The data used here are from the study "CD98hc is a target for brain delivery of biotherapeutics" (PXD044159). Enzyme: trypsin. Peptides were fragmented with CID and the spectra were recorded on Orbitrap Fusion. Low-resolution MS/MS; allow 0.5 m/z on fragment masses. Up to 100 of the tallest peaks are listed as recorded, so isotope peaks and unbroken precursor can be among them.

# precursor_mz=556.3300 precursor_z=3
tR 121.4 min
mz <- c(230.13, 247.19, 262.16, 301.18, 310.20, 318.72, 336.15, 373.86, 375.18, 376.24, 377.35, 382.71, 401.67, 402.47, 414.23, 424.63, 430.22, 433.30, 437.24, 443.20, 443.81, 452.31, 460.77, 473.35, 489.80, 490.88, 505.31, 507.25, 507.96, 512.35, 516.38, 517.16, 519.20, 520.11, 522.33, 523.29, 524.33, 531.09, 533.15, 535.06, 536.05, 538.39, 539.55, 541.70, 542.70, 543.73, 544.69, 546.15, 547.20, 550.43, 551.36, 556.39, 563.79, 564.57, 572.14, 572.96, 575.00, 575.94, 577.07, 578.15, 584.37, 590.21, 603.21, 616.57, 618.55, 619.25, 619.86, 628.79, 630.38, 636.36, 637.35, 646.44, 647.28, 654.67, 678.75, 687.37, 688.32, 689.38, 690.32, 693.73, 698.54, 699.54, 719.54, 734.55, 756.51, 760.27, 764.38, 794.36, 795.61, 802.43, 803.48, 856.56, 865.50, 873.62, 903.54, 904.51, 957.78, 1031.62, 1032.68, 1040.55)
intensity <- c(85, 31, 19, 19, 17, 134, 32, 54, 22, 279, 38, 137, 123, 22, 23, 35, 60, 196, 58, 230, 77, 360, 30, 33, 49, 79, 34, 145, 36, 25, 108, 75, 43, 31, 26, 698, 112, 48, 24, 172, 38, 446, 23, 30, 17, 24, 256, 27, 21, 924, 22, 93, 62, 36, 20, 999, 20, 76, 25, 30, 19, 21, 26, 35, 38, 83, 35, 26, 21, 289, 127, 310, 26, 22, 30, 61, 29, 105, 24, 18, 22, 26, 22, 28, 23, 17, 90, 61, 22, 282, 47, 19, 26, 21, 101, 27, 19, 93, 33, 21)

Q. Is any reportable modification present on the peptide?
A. Yes, the peptide is modified: a TMT 6/10/11-plex tag on the N-terminus, oxidation on M10 and a TMT 6/10/11-plex tag on K11.

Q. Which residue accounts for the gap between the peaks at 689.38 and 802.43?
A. The difference is 113.05, which corresponds to leucine or isoleucine (L/I), residue mass 113.08.

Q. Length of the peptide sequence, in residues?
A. 11 residues in total.

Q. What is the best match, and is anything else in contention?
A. (+229.16)-TSLSALTQLM(+15.99)K(+229.16) (confidence 99%)

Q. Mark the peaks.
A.
318.72 → y3²⁺
376.24 → y1
377.35 → y1 iso1
382.71 → y4²⁺
401.67 → b6²⁺
433.30 → y5²⁺
443.20 → b7-H2O²⁺
452.31 → b7²⁺
489.80 → y6²⁺
505.31 → y2-H2O
507.25 → b8-H2O²⁺
516.38 → b8²⁺ or y7-H2O²⁺
523.29 → y2
524.33 → y2 iso1
550.43 → precursor-H2O³⁺
572.96 → b9²⁺
619.25 → y3-NH3
636.36 → y3
637.35 → y3 iso1
646.44 → b10²⁺
689.38 → b5
690.32 → b5 iso1
764.38 → y4
802.43 → b6
803.48 → b6 iso1
865.50 → y5
903.54 → b7
904.51 → b7 iso1
1031.62 → b8 or y7-H2O

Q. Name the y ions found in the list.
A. y1, y2, y3, y4, y5 and y6.

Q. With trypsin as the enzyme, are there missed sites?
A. There are none.